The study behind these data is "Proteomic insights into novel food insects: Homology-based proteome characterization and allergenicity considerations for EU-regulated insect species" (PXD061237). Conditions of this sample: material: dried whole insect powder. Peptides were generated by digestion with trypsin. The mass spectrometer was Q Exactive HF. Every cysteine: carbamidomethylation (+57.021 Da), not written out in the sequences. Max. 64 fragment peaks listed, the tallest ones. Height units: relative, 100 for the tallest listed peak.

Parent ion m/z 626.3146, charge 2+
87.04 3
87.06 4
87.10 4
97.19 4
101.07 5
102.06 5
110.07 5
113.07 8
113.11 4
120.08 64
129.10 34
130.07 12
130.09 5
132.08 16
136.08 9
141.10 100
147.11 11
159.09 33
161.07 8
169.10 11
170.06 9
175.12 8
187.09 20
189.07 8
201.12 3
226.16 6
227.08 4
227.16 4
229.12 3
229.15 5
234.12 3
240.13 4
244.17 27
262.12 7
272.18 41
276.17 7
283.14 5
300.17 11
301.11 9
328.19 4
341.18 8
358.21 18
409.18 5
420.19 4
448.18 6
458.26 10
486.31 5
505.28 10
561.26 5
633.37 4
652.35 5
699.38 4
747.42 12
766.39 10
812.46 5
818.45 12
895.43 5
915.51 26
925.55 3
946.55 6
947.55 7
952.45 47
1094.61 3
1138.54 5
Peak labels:
ion	m/z
imm. N	87.06
imm. E	102.06
imm. F	120.08
y1-H2O	129.10
y1-NH3	130.09
y1	147.11
imm. W	159.09
y2-H2O	226.16
NF-CO internal	234.12
y2	244.17
NF internal	262.12
a2	272.18
b2	300.17
GEN internal	301.11
y3-NH3	341.18
y3	358.21
GENF internal	448.18
y4	505.28
y9-NH3(2+)	561.26
y5	652.35
y6	766.39
y7	895.43
y8	952.45
y9	1138.54
Candidate: LWGENFFNPK (secure, 99%)
Elemental formula: C61H82N14O15
Calculated mass: 1250.6084 Da
Precursor error: +5.0 ppm
Share of listed intensity explained: 50%
Protein match: Tr-type G domain-containing protein (GEV33_005008, A0A8J6HP27)
Protein positions: 818-827
Residues whose order the peaks leave open: none